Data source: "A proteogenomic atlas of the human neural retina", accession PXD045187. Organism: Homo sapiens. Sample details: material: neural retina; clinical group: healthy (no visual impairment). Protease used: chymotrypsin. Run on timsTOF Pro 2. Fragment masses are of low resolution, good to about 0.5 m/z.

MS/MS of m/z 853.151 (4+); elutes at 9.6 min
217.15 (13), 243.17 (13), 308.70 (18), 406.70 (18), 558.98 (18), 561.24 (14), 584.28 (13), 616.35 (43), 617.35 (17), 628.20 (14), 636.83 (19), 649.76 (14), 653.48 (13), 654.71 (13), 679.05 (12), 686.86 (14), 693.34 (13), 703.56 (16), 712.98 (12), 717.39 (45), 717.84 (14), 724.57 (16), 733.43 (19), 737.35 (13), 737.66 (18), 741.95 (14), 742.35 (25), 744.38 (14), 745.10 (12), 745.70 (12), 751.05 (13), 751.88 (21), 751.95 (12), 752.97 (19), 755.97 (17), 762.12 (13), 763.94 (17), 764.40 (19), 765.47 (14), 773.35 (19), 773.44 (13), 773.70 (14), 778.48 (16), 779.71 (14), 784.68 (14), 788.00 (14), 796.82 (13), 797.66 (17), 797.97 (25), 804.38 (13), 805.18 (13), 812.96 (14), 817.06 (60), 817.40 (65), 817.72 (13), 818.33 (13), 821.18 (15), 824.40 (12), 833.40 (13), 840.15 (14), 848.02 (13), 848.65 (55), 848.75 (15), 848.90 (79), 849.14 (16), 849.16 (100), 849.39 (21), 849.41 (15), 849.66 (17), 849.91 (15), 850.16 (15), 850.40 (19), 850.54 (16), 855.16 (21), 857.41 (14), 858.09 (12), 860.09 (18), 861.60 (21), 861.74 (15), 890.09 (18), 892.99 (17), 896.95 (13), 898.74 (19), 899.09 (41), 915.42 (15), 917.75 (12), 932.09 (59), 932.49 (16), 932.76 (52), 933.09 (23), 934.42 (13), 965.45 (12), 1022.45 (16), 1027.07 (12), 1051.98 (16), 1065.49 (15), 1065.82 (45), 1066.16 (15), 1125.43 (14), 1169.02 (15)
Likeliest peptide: DVDEKTGNSESKKKPC(cam)SETSQIEDTPSSKPT
Reliability: tentative, 40%
Other possibilities: something else (tentative, 60%)
Neutral mass: 3408.575 Da
Peaks accounted for: [(217.15, "y2"), (616.35, "y6"), (617.35, "y6 M+1"), (717.39, "y7"), (817.40, "b22+++"), (848.90, "parent-H2O++++"), (932.76, "y17++")]